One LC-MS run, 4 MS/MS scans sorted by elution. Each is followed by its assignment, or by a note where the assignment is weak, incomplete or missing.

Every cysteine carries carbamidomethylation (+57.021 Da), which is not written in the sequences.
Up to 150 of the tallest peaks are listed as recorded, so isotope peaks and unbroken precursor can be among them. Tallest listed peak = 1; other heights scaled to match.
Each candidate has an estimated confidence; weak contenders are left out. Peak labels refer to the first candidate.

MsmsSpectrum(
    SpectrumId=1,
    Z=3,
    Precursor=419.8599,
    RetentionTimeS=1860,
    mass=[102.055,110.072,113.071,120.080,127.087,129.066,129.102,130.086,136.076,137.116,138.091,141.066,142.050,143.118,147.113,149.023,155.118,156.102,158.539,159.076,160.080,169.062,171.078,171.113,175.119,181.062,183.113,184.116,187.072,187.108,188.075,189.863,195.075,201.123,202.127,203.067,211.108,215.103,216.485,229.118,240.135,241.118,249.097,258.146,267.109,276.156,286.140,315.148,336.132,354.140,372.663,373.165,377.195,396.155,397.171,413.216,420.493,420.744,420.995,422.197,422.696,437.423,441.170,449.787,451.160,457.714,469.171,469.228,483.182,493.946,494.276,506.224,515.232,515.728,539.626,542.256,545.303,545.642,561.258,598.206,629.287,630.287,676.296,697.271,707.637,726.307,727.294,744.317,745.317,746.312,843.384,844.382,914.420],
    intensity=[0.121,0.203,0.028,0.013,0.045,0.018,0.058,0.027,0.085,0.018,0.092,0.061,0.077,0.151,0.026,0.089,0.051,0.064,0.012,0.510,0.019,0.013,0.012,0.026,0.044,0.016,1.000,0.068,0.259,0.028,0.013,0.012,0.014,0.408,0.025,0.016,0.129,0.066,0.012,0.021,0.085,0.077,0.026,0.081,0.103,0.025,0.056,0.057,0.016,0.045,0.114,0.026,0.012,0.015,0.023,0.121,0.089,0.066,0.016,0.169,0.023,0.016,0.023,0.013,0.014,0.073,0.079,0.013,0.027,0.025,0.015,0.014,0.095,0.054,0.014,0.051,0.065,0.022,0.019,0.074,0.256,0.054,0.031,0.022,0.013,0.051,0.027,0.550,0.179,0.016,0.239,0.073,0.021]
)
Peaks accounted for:
mz,ion
147.11,y1
276.16,y2
413.22,y3
542.26,y4
315.15,y5²⁺
744.32,y6
372.66,y6²⁺
843.38,y7
422.20,y7²⁺
914.42,y8
457.71,y8²⁺
515.23,y9²⁺
229.12,b2
129.10,y1-H2O
130.09,y1-NH3
258.15,y2-H2O
726.31,y6-H2O
727.29,y6-NH3
506.22,y9-H2O²⁺
211.11,b2-H2O
397.17,b4-H2O
102.06,a1
201.12,a2
629.29,precursor²⁺
143.12,int AV-CO
159.08,int N(+0.98)A-CO
171.11,int AV
187.07,int N(+0.98)A
187.11,int VN(+0.98)-CO
203.07,int DS
215.10,int VN(+0.98)
249.10,int EH-H2O
267.11,int EH
286.14,int VN(+0.98)A
336.13,int SEH-H2O
354.14,int SEH
396.16,int EHE
469.17,int DSEH
483.18,int SEHE
110.07,imm H
160.08,int N(+0.98)A-CO M+1
188.08,int N(+0.98)A M+1
202.13,a2 M+1
373.17,y6²⁺ M+1
422.70,y7²⁺ M+1
745.32,y6 M+1
844.38,y7 M+1
Ranked matches:
* EVN(+0.98)AVDSEHEK [99%]

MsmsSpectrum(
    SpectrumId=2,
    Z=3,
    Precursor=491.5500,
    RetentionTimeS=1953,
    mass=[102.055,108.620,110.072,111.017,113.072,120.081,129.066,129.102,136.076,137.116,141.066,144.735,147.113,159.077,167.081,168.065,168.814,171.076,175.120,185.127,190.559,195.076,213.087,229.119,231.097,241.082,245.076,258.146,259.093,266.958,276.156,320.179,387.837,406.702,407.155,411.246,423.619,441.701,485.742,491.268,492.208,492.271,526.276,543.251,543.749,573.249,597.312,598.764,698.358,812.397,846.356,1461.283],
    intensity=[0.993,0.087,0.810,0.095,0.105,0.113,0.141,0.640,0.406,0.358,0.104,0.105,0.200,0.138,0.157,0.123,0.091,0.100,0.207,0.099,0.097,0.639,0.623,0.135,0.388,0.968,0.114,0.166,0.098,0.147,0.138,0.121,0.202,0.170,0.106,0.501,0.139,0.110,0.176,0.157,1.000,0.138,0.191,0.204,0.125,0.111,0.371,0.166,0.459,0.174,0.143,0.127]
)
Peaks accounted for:
mz,ion
175.12,y1
411.25,y3
526.28,y4
597.31,y5
698.36,y6
812.40,y7
406.70,y7²⁺
485.74,y9²⁺
543.25,y10²⁺
259.09,b2
598.76,y11-H2O²⁺
241.08,b2-H2O
102.06,a1
231.10,a2
141.07,int GT-H2O
159.08,int GT
245.08,int EN(+0.98)
110.07,imm H
543.75,y10²⁺ M+1
Ranked matches:
* EEEN(+0.98)GTNTADHVR [98%]

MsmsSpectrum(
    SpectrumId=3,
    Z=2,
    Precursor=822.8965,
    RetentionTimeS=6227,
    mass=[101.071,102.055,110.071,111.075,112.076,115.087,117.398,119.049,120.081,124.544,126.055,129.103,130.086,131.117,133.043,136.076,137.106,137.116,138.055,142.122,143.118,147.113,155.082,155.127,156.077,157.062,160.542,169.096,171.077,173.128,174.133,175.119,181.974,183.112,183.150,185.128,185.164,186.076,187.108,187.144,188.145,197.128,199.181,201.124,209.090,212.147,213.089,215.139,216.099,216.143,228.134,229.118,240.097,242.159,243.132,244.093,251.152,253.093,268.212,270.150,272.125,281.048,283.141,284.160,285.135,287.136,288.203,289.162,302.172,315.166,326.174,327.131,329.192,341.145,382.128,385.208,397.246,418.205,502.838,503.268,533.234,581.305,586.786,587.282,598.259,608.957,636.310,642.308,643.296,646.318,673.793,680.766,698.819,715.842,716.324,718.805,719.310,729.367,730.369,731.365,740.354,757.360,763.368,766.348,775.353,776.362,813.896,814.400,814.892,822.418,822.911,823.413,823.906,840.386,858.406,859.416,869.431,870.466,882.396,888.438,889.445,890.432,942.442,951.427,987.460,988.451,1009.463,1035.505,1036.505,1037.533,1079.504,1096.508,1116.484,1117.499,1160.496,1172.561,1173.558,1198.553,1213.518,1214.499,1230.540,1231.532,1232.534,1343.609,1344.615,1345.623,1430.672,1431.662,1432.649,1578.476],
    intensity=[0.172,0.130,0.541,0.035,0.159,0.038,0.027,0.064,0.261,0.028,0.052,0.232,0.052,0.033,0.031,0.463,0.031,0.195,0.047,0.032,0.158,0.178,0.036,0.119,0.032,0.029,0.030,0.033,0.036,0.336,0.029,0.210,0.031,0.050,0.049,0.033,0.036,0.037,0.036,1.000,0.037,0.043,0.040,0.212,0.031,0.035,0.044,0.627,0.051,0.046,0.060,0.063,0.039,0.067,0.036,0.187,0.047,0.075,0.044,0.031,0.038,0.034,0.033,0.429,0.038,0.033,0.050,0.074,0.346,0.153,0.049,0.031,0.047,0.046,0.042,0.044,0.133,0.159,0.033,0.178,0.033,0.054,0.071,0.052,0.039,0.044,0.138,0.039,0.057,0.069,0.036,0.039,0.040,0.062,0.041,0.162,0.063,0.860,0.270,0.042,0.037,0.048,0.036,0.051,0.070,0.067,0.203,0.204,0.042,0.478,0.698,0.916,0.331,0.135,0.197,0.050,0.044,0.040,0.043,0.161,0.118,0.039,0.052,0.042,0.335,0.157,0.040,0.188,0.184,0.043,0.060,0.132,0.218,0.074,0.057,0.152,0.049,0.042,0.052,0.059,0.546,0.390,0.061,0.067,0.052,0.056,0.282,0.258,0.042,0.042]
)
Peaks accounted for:
mz,ion
175.12,y1
289.16,y2
418.21,y3
533.23,y4
646.32,y5
775.35,y6
888.44,y7
1035.51,y8
1172.56,y9
586.79,y9²⁺
1430.67,y11
715.84,y11²⁺
766.35,y12²⁺
215.14,b2
757.36,b6
642.31,y10-H2O²⁺
197.13,b2-H2O
326.17,b3-H2O
187.14,a2
813.90,precursor-H2O²⁺
102.06,imm E
110.07,imm H
120.08,imm F
111.08,imm H M+1
188.15,a2 M+1
216.14,b2 M+1
776.36,y6 M+1
814.40,precursor-H2O²⁺ M+1
889.45,y7 M+1
1036.51,y8 M+1
1173.56,y9 M+1
Ranked matches:
* LTEQ(+0.98)HFIELDENR [99%]

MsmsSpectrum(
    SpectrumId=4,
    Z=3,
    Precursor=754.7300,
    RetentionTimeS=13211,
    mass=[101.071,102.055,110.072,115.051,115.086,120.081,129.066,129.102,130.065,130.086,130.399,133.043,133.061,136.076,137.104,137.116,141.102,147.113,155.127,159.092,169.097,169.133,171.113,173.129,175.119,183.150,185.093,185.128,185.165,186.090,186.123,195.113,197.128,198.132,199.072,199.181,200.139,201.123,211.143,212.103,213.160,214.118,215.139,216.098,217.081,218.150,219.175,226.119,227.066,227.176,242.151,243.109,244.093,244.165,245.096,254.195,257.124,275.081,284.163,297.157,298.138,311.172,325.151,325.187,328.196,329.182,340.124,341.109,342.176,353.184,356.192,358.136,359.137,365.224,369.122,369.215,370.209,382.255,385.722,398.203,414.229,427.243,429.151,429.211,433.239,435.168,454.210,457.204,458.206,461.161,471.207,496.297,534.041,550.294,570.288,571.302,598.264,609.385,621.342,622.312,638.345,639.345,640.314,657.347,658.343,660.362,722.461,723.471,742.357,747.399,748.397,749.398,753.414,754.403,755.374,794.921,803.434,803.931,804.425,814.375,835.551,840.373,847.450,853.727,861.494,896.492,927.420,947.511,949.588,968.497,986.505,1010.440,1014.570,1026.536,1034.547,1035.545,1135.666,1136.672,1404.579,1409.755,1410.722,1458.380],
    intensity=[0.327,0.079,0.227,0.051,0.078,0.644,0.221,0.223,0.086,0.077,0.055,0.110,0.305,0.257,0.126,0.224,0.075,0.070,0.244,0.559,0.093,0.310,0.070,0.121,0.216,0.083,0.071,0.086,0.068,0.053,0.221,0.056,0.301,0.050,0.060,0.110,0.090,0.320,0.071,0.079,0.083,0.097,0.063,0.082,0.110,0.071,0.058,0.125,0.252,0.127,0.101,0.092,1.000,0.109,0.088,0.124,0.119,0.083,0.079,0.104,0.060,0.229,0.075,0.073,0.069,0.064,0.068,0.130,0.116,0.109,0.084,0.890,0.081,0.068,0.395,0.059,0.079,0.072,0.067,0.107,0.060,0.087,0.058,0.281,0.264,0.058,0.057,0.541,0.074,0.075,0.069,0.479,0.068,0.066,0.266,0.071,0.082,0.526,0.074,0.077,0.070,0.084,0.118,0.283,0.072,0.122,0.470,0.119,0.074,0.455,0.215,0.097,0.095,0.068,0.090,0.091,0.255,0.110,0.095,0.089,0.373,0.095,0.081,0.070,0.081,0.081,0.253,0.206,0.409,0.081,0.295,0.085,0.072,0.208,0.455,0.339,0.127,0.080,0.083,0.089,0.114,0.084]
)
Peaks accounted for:
mz,ion
147.11,y1
218.15,y2
433.24,y4
660.36,y6
747.40,y7
947.51,y9
1034.55,y10
257.12,b2
370.21,b3
657.35,b6
986.51,b9
129.10,y1-H2O
130.09,y1-NH3
200.14,y2-H2O
201.12,y2-NH3
328.20,y3-H2O
329.18,y3-NH3
353.18,b3-NH3
639.35,b6-H2O
968.50,b9-H2O
101.07,a1
748.40,y7 M+1
749.40,y7 M+2
1035.55,y10 M+1
Ranked matches:
* QQLSSLITDLQ(+0.98)SSISNLSQAK [70%]
* QQLSSLITDLQSSISNLSQAK with an M+1 precursor [25%]

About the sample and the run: This one is from Homo sapiens. Recorded for this sample: material: formalin-fixed paraffin-embedded tumor tissue; clinical group: diffuse large B-cell lymphoma; mixed: patient tumor and super-SILAC cell line standard; extract: tryptic peptides, strong anion exchange fractionation. The protein sample was treated with trypsin for digestion. Dissociation method: HCD.